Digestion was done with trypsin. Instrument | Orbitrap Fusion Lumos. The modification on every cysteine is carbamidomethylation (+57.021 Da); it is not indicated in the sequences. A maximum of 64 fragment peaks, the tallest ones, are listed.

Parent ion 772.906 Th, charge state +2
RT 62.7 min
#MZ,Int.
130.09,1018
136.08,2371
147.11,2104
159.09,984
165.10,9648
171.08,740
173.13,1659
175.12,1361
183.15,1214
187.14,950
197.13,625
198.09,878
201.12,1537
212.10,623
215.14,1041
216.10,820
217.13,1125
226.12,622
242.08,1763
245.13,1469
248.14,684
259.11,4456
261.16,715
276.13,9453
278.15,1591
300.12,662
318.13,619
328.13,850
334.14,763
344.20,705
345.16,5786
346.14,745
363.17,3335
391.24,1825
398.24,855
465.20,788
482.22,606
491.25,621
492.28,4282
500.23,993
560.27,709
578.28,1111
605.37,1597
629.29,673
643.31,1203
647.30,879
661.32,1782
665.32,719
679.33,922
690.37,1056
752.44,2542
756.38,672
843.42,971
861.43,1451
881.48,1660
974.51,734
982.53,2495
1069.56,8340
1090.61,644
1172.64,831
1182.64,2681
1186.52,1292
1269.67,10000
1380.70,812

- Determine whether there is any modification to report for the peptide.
  None to report.

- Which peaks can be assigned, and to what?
  y1-NH3+ at 130.09 | y1+ at 147.11 | int SI-CO at 173.13 | int LT-CO at 187.14 | int LT-H2O at 197.13 | int QS-H2O at 198.09 | int SI at 201.12 | int LT at 215.14 | int QS at 216.10 | a2+ at 248.14 | b2-NH3+ at 259.11 | int FL at 261.16 | b2+ at 276.13 | y2+ at 278.15 | int STE-H2O at 300.12 | int STE at 318.13 | b3-H2O+ at 345.16 | b3-NH3+ at 346.14 | b3+ at 363.17 | y3+ at 391.24 | int STEF at 465.20 | int TEFL at 491.25 | y4+ at 492.28 | y5+ at 605.37 | b6-NH3+ at 647.30 | y12-H2O++ at 690.37 | y6+ at 752.44 | y7+ at 881.48 | y8+ at 982.53 | y9+ at 1069.56 | y10+ at 1182.64 | y11+ at 1269.67 | b12-H2O+ at 1380.70

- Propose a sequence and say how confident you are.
  - FQSISTEFLTLMK | 0.99

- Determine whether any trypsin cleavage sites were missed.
  None were missed.

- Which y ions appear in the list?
  y1, y2, y3, y4, y5, y6, y7, y8, y9, y10 and y11.